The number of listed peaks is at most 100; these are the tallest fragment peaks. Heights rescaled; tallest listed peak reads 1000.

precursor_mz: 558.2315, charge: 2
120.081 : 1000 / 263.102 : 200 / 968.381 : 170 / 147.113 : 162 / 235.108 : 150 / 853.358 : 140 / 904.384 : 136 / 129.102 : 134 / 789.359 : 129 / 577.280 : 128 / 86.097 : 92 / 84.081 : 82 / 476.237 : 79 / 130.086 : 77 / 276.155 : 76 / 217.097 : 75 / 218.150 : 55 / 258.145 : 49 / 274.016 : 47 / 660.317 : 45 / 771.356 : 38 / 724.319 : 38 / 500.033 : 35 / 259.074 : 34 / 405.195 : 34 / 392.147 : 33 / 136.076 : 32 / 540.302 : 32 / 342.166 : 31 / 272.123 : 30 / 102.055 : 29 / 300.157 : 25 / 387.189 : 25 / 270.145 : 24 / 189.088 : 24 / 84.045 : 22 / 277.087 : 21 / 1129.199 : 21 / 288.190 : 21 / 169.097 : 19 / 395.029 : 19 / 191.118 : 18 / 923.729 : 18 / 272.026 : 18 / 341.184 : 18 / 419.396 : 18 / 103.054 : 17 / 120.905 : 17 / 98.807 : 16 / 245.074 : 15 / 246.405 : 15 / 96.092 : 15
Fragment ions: imm. E-H2O 84.045 | imm. K-NH3 84.081 | imm. E 102.055 | imm. F 120.081 | y1-H2O 129.102 | y1-NH3 130.086 | y1 147.113 | a2 235.108 | int. DE 245.074 | y2-H2O 258.145 | int. EM[+15.9949]-H2O 259.074 | b2 263.102 | y2 276.155 | int. EM[+15.9949] 277.087 | y3-H2O 387.189 | b3 392.147 | y3 405.195 | y4 476.237 | y5 577.280 | y6-CH4SO 660.317 | y6 724.319 | y7-CH4SO 789.359 | y7 853.358 | y8-CH4SO 904.384 | y8 968.381
Peptide candidates: {"FDEM[+15.9949]TAEEK": 0.99}
Formula: C46H70N10O20S
Theoretical neutral mass: 1114.4489 Da
Error: -0.4 ppm
Backbone bonds with an ion: 8 of 8
Source protein: Aminopeptidase (SAMN05444388_101787, A0A1M6Q3V5)
Location: 295-303
Taxon: Flavobacterium johnsoniae
Observed mass: 1114.448 Da
Residues whose order the peaks leave open: none

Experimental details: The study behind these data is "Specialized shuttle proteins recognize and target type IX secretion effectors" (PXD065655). Origin (species): Flavobacterium johnsoniae. Recorded for this sample: strain: CJ1827 (streptomycin-resistant derivative of ATCC 17061); material: cell lysate; medium: Casitone Yeast Extract (CYE); extract: anti-GFP co-immunoprecipitation after DSSO cross-linking. Enzyme: trypsin. The instrument was Q Exactive Plus. Where isotope peaks gave a fragment's charge, it was converted to its singly charged m/z.